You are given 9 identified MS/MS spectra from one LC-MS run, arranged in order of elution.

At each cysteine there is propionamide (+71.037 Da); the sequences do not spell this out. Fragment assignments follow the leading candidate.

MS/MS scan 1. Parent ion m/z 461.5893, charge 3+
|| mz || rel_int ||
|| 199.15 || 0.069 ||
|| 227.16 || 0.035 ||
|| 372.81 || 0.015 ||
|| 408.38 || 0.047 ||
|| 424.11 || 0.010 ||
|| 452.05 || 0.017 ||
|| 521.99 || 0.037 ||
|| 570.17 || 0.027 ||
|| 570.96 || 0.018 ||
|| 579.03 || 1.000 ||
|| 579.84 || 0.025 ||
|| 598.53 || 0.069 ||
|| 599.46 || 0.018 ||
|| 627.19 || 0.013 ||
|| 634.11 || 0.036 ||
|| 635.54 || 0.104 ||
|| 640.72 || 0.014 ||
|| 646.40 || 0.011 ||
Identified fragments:
ion	m/z
y9^2	521.99
y10^2 +N	579.03
y11^2 +I	635.54
b2 +LI	227.16
a2	199.15
Candidates, best first:
1. LINNIAHGEVFR 90%
Modified residues: none
Intensity explained: 80%
Precursor neutral mass: 1381.746 Da

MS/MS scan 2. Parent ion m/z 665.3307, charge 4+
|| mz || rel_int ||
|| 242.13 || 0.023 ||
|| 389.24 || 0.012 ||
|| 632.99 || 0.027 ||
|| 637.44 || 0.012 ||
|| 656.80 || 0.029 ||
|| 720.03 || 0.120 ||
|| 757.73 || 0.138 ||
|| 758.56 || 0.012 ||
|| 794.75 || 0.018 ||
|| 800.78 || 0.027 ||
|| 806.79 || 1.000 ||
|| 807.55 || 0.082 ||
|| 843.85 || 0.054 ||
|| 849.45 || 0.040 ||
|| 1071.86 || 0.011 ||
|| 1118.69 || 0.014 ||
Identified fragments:
ion	m/z
y21^3	720.03
y22^3 +L	757.73
b2 +IQ	242.13
b3 +F	389.24
b18^3	632.99
y23^3 or b16-18^2	806.79
Candidates, best first:
1. IQFLGQAGQKGETAAEEHVSTAEEK 90%
Modified residues: none
Intensity explained: 82%
Precursor neutral mass: 2657.294 Da

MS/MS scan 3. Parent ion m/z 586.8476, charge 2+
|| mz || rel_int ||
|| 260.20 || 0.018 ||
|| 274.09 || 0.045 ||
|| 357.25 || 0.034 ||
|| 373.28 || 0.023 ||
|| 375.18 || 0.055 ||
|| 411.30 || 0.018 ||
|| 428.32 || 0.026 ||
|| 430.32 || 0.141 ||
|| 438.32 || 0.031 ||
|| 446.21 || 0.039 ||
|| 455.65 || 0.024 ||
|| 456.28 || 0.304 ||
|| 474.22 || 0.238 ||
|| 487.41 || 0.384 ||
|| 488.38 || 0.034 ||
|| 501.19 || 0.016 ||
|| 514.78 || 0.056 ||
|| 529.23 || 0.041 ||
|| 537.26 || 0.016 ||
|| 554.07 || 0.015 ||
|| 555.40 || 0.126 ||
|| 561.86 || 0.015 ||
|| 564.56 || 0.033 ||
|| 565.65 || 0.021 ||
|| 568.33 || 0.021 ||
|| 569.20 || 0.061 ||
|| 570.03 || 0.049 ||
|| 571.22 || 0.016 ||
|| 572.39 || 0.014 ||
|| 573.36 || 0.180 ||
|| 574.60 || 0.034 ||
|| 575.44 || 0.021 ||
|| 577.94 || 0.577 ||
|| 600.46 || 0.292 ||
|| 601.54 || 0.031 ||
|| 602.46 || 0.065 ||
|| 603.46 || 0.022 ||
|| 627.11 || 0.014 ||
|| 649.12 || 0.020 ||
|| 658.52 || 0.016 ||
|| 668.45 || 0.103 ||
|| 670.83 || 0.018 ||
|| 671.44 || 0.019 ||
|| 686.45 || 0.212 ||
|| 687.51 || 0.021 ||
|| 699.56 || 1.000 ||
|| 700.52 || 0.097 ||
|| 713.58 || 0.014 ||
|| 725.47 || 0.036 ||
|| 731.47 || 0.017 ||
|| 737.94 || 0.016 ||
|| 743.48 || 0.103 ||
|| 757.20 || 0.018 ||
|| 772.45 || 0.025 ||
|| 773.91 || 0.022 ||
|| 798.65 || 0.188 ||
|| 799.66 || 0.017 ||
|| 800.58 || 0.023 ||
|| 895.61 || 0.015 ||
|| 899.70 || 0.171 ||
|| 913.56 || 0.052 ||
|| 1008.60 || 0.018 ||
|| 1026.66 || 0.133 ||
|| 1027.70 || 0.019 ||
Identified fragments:
ion	m/z
y3 +LIK	373.28
y4 +G	430.32
y5 +G	487.41
y6 +I	600.46
y7 +V	699.56
y8 +V	798.65
y9 +T	899.70
b3 +SGE	274.09
b4 +T	375.18
b5 +V	474.22
b6 +V	573.36
b7 +I	686.45
b8 +G	743.48
b9 +G	800.58
b10 +L	913.56
b11 +I	1026.66
b4-18	357.25
b5-18	456.28
b6-18	555.40
b7-18	668.45
b8-18	725.47
a5	446.21
a9	772.45
precursor-18^2	577.94
y5 13C	488.38
y6 13C	601.54
b7 13C	687.51
y7 13C	700.52
y8 13C	799.66
b11 13C	1027.70
Candidates, best first:
1. SGETVVIGGLIK 99%
Modified residues: none
Intensity explained: 85%
Precursor neutral mass: 1171.681 Da

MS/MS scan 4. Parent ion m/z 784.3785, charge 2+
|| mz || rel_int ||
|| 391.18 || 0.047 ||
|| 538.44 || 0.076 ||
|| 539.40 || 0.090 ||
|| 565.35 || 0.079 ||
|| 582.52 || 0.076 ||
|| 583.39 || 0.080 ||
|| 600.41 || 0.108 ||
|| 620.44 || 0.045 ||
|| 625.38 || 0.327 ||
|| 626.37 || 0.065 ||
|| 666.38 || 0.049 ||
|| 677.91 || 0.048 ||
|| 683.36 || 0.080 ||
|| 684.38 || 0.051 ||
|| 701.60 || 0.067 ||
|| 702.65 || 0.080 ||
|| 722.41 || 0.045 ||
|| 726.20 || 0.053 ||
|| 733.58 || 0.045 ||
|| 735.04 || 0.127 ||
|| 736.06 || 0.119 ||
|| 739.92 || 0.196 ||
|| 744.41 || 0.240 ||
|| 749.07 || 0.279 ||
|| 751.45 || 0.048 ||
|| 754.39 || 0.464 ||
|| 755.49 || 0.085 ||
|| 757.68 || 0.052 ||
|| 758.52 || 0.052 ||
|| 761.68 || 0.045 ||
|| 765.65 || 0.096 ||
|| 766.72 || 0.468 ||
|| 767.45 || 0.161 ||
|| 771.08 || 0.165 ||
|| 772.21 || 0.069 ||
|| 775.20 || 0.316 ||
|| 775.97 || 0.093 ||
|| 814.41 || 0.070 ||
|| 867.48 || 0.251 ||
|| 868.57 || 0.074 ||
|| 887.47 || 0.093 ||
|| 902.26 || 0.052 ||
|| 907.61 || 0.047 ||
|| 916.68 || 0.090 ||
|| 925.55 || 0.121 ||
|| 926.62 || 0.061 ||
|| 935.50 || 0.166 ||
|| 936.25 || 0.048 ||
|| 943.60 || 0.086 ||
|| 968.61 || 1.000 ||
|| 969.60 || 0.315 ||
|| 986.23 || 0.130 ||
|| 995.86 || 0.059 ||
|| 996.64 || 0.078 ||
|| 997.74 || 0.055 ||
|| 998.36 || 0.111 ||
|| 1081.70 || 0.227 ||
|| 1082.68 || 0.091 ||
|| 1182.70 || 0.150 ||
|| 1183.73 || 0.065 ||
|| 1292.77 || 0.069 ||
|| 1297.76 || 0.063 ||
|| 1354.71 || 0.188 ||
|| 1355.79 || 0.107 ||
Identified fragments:
ion	m/z
y3 +DEK	391.18
y4 +F	538.44
y5 +S	625.38
y6 +E	754.39
y7 +L	867.48
y8 +T	968.61
y9 +I	1081.70
y10 +T	1182.70
y11 +D	1297.76
y12 +G	1354.71
y12^2	677.91
y13^2 +N	735.04
b6	600.41
b8 +TL	814.41
b9 +E	943.60
b12 +SFD	1292.77
b6-18	582.52
b6-17	583.39
b7-18	683.36
b9-18	925.55
precursor-18^2	775.20
y5 13C	626.37
y6 13C	755.49
y7 13C	868.57
y8 13C	969.60
y9 13C	1082.68
y10 13C	1183.73
y12 13C	1355.79
Candidates, best first:
1. VNGDTITLESFDEK 99%
Modified residues: none
Intensity explained: 57%
Precursor neutral mass: 1566.742 Da

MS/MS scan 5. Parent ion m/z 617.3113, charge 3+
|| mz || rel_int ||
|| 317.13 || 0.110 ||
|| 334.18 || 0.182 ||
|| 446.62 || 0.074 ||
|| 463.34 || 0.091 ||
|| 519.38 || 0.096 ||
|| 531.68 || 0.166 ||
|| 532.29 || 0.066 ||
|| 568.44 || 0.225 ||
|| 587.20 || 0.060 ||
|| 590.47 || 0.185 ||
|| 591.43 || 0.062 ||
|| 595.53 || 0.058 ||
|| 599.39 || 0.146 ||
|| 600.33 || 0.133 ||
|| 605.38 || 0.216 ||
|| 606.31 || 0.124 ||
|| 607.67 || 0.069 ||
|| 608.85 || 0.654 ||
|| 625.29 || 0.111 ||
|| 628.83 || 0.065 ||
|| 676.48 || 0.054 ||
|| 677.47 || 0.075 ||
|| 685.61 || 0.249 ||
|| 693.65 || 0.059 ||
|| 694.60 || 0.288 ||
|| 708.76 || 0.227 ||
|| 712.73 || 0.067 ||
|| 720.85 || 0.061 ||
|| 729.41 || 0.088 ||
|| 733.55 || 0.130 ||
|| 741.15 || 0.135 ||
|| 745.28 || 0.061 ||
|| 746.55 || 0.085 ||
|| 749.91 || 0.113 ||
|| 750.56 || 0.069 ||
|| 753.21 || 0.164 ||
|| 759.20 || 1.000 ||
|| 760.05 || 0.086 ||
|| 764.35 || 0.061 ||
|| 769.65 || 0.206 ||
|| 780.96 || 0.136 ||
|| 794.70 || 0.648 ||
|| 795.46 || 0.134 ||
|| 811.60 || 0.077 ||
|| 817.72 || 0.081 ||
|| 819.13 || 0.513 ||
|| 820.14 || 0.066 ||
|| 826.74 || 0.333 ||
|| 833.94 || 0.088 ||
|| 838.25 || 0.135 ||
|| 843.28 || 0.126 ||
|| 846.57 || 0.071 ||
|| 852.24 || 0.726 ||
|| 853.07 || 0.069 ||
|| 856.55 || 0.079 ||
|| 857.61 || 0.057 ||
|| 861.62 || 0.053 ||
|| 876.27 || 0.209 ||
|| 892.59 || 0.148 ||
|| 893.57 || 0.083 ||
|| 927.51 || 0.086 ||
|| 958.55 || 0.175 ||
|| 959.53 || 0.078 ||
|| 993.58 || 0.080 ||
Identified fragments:
ion	m/z
y2 +WE	334.18
y3 +E	463.34
y7	861.62
y8 +P	958.55
y13^2	745.28
y14^2 +Y	826.74
y15^2 +V	876.27
b5	590.47
b8 +SSK	892.59
b13^2	694.60
b14^2 +E	759.20
b15^2 +W	852.24
b13-18^2	685.61
b7-18 or y6-18	746.55
b5 13C	591.43
b8 13C	893.57
y8 13C	959.53
Candidates, best first:
1. VVYDISSKPPSTIEWE 99%
Modified residues: none
Intensity explained: 38%
Precursor neutral mass: 1848.912 Da

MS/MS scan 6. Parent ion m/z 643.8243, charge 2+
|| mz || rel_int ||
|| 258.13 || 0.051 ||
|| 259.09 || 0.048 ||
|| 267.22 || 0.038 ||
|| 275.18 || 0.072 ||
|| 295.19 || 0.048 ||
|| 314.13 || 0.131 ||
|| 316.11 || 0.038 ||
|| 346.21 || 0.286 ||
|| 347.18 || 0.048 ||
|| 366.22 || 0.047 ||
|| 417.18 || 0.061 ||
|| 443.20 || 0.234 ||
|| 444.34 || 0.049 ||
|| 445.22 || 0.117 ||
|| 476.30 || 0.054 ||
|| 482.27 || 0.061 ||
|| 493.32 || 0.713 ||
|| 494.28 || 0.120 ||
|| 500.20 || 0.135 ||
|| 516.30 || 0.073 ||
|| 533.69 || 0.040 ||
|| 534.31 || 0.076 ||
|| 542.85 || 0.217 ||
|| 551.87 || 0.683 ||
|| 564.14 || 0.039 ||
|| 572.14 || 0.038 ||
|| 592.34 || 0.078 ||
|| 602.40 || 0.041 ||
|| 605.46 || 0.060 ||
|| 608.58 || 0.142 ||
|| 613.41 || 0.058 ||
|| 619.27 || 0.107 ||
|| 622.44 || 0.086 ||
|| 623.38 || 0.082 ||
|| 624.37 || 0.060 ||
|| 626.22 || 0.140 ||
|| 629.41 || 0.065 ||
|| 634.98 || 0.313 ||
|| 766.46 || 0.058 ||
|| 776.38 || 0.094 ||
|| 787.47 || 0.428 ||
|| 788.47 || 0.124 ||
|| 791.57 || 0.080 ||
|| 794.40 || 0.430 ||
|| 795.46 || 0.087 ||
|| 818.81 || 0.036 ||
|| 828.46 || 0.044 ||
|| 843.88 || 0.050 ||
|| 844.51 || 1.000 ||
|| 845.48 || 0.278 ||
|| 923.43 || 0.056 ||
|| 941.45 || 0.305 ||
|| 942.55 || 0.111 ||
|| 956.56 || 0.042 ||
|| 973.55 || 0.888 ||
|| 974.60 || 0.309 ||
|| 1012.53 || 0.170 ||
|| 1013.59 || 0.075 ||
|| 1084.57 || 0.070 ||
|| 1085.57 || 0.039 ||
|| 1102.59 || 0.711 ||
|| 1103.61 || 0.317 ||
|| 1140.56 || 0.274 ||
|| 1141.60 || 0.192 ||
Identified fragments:
ion	m/z
y2 +QK	275.18
y3 +A	346.21
y4 +F	493.32
y6 +FF	787.47
y7 +G	844.51
y8 +E	973.55
y9 +E	1102.59
y9^2	551.87
y10^2 +L	608.58
b3 +ALE	314.13
b4 +E	443.20
b5 +G	500.20
b7 +FF	794.40
b8 +F	941.45
b9 +A	1012.53
b10 +Q	1140.56
y2-17	258.13
y4-17	476.30
y8-17	956.56
y9-18	1084.57
y9-18^2	542.85
b5-18	482.27
b6-18	629.41
b7-18	776.38
b8-18	923.43
a7	766.46
precursor-18^2	634.98
b4 13C	444.34
y4 13C	494.28
y6 13C	788.47
b7 13C	795.46
y7 13C	845.48
b8 13C	942.55
y8 13C	974.60
b9 13C	1013.59
y9 13C	1103.61
b10 13C	1141.60
Candidates, best first:
1. ALEEGFFFAQK 99%
Modified residues: none
Intensity explained: 85%
Precursor neutral mass: 1285.634 Da

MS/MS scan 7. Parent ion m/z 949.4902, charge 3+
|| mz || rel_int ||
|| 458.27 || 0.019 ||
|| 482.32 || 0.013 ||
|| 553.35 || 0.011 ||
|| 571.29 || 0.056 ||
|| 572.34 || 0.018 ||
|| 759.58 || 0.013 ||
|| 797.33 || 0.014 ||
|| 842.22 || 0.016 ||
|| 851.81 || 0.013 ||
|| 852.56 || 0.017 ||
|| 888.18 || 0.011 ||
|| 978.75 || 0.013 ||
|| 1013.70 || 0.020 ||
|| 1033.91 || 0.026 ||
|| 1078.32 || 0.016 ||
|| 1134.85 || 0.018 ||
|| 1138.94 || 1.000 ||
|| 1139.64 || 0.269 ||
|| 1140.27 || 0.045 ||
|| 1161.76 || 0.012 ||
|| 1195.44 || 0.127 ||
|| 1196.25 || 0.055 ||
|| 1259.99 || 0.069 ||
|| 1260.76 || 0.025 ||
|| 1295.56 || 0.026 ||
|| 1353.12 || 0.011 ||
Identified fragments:
ion	m/z
y18^2	1033.91
y20^2 +PI	1138.94
y21^2 +I	1195.44
y22^2 +E	1259.99
y23^2 +A	1295.56
b6	571.29
b6 13C	572.34
Candidates, best first:
1. AADAEIPIYEAGQQIDRPYTEIGVVK 90%
Modified residues: none
Intensity explained: 68%
Precursor neutral mass: 2845.449 Da

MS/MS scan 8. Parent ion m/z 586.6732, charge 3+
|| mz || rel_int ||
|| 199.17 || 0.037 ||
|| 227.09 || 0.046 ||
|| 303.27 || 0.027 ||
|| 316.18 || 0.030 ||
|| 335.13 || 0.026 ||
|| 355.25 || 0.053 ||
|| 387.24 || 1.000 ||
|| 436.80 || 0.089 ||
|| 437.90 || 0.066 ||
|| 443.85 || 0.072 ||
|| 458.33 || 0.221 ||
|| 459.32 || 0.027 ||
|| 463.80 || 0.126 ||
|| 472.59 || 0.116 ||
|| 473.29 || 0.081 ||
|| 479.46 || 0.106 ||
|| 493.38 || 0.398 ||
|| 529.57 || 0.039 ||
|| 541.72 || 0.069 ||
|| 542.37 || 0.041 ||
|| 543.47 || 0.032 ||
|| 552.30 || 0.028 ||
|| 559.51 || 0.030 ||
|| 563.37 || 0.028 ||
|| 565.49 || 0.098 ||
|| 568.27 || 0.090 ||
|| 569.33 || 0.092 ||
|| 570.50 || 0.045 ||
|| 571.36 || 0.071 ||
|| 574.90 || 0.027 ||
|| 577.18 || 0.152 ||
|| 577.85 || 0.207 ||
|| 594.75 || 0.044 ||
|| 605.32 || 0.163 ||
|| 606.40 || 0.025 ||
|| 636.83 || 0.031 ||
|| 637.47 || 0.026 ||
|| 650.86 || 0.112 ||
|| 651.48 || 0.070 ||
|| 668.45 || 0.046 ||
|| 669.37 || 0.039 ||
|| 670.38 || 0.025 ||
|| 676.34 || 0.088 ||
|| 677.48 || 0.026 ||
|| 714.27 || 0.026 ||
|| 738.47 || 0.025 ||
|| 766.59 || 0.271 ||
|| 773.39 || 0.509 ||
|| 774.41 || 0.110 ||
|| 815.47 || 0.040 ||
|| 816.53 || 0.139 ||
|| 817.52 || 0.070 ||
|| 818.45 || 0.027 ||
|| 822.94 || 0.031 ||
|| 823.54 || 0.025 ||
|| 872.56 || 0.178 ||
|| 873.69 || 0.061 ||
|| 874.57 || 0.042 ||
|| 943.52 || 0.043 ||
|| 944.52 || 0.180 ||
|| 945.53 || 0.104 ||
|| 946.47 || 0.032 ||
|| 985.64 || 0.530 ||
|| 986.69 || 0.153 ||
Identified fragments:
ion	m/z
y4	458.33
y5 +F	605.32
y6 +A	676.34
y7 +P	773.39
y7^2	387.24
y8^2 +L	443.85
y13^3	473.29
y14^2 +N	766.59
y15^2 +L	822.94
b2 +IL	227.09
b8	872.56
b8^2	436.80
b9 +L	985.64
b9^2	493.38
b11^2 +PA	577.85
b12^2 +F	650.86
a2	199.17
a5	563.37
y4 13C	459.32
y5 13C	606.40
y6 13C	677.48
y7 13C	774.41
b8 13C	873.69
b9 13C	986.69
Candidates, best first:
1. ILNIHPALLPAFPGER 90%
Modified residues: none
Intensity explained: 65%
Precursor neutral mass: 1756.998 Da

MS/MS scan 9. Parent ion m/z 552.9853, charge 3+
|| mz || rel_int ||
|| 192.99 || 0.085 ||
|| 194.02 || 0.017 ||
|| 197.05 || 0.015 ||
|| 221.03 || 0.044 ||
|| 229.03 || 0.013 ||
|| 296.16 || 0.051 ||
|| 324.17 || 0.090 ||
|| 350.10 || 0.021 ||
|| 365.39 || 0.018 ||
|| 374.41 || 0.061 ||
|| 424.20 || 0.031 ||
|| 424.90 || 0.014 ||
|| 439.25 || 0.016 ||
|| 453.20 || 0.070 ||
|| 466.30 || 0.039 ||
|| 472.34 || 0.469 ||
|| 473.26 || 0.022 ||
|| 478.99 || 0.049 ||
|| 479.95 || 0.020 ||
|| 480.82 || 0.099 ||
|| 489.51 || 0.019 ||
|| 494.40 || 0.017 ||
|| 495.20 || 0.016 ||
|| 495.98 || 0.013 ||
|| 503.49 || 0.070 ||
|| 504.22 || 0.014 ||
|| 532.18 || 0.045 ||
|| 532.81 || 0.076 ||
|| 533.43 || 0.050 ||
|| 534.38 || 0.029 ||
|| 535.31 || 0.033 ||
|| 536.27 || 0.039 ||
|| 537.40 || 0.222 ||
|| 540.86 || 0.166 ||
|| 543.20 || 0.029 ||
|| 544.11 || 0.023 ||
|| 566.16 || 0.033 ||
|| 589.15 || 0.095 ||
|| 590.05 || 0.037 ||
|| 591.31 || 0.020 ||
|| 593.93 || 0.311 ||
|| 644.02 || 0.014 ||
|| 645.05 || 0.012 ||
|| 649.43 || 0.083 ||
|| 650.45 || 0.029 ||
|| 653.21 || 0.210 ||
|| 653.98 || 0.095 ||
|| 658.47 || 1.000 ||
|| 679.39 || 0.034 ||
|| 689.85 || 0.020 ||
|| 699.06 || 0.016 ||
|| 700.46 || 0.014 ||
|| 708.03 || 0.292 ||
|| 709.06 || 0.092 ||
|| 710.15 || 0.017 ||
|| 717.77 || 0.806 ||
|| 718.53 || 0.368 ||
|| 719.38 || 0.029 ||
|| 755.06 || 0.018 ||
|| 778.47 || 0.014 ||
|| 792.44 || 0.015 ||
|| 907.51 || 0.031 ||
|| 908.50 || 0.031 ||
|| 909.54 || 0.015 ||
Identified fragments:
ion	m/z
y8^2	424.20
y9^2 +I	480.82
y10^2 +L	537.40
y11^2 +L	593.93
y12^2 +E	658.47
y13^2 +V	708.03
y12-18^2	649.43
b3-18	324.17
b4-18	453.20
b6-18	679.39
Candidates, best first:
1. ELVELLIVSGDVDKK 99%
Modified residues: none
Intensity explained: 38%
Precursor neutral mass: 1655.934 Da

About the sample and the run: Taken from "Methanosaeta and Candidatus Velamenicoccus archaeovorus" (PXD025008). Sample conditions: run type: fraction series; organism: Methanosaeta and Candidatus Velamenicoccus archaeovorus (enrichment culture); material: cells; medium: methanogenic medium with limonene as carbon source; extract: 10 000 S pellet (10kS cells); fraction: gel slice 10. Digestion: trypsin. Mass spectrometer: LTQ Orbitrap Velos. Fragmentation method: CID. Fragment masses are of low resolution, good to about 0.5 m/z.